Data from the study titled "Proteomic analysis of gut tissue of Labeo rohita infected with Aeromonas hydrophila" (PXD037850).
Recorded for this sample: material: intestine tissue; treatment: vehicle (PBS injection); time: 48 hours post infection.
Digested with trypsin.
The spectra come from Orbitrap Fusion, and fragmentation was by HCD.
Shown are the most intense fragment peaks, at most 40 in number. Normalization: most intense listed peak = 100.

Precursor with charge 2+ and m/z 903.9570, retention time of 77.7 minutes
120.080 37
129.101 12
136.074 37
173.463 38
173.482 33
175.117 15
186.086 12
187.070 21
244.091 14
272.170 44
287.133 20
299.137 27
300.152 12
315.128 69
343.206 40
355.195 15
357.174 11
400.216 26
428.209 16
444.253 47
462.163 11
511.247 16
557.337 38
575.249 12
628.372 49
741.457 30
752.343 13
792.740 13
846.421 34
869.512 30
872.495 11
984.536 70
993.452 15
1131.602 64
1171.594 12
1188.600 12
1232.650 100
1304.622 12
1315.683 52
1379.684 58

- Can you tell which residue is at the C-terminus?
  That is arginine (R).

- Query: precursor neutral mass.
  1805.899 Da, i.e. (m/z − 1.00728) × 2.

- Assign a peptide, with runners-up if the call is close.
  AGGEIM[+15.9949]TFDQLALTAPR 99%

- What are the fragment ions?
  120.08 immonium F, 175.12 y1, 186.09 b3, 187.07 internal-GE, 244.09 internal-DQ, 272.17 y2, 287.13 a4, 300.15 internal-GEI, 315.13 b4, 343.21 y3, 357.17 internal-DQL, 400.22 a5, 428.21 b5, 444.25 y4, 511.25 b6-CH4SO, 557.34 y5, 575.25 b6, 628.37 y6, 741.46 y7, 869.51 y8, 984.54 y9, 1131.60 y10, 1232.65 y11, 1315.68 y12-CH4SO, 1379.68 y12

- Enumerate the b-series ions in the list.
  b3, b4, b5 and b6.